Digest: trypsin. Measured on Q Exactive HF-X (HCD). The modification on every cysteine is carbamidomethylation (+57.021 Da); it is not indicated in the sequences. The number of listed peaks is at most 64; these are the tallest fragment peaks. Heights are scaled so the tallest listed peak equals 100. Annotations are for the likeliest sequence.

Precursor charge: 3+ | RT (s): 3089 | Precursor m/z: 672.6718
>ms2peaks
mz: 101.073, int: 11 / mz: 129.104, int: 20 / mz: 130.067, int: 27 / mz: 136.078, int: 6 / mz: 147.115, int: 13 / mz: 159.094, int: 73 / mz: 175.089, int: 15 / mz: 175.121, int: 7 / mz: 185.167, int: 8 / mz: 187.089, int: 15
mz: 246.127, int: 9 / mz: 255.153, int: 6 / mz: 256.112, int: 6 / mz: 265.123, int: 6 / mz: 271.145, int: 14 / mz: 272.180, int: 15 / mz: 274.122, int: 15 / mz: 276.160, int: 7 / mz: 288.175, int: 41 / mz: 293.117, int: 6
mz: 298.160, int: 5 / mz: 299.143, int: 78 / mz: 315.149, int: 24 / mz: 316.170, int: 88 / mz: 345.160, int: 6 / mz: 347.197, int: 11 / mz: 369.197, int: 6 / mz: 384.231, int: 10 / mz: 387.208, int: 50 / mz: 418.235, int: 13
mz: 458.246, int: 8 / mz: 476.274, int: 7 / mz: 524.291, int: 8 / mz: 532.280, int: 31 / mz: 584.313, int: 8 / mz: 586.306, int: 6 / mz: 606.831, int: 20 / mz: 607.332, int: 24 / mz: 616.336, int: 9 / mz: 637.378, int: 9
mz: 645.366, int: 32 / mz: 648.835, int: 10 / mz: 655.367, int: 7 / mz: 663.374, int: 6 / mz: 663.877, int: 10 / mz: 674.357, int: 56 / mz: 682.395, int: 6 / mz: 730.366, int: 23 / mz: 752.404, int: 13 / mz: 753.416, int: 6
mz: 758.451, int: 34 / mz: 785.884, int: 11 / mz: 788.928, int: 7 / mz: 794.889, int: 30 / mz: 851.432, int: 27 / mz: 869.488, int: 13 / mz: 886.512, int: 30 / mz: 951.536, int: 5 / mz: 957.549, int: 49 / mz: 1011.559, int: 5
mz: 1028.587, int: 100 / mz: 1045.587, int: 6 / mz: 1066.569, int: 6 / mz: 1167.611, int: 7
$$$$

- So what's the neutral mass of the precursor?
  Take the m/z, subtract 1.00728, multiply what remains by 3, and you get 2014.994 Da.

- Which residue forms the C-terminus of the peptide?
  The residue is arginine (R).

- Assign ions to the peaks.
  101.073 [a2], 136.078 [imm(Y)], 159.094 [imm(W)], 175.121 [y1], 315.149 [b3], 476.274 [y8(2+)], 524.291 [y4], 584.313 [y10(2+)], 637.378 [y5], 648.835 [y11(2+)], 730.366 [y12(2+)], 752.404 [y6], 785.884 [y13-H2O(2+)], 794.889 [y13(2+)], 851.432 [y14(2+)], 951.536 [y8], 1066.569 [y9], 1167.611 [y10]

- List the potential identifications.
  * GAWLEYETDAKDLSYVR (99%)

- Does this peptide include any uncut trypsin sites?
  Yes, 1: after K11.

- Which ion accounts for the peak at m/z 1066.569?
  m/z 1066.569 is due to y9, that is, the last 9 residues (DAKDLSYVR), charge 1+.